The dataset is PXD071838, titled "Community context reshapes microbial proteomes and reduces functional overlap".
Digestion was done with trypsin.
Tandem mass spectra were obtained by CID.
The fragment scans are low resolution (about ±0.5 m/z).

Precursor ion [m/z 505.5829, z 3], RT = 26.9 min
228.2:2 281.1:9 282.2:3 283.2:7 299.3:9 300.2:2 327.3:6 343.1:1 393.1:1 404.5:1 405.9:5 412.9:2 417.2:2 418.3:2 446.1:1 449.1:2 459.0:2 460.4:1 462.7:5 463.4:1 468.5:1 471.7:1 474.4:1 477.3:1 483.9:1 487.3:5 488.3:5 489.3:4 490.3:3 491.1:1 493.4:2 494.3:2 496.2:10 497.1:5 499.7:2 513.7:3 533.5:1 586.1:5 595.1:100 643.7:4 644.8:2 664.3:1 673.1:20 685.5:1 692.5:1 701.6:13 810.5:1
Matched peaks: 405.9 -> y8^2; 462.7 -> y9^2; 595.1 -> y11^2; 673.1 -> y13^2; 701.6 -> y14^2; 327.3 -> b4; 299.3 -> a4; 499.7 -> parent-H2O^3
Candidate: LGGVYTNPASHGEGR 99%
Elemental formula: C64H99N21O22
Monoisotopic mass: 1513.7274 Da
Precursor error: -0.3 ppm
Explained intensity: 61%
Bond coverage: 5 of 14
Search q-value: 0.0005
From protein: Phosphoribosylformylglycinamidine synthase (SAMN02745229_03150, A0A1M6BFQ8)
Position in protein: 1164-1178
Order not shown by the fragments: G3-V4, Y5-T6, P8-R15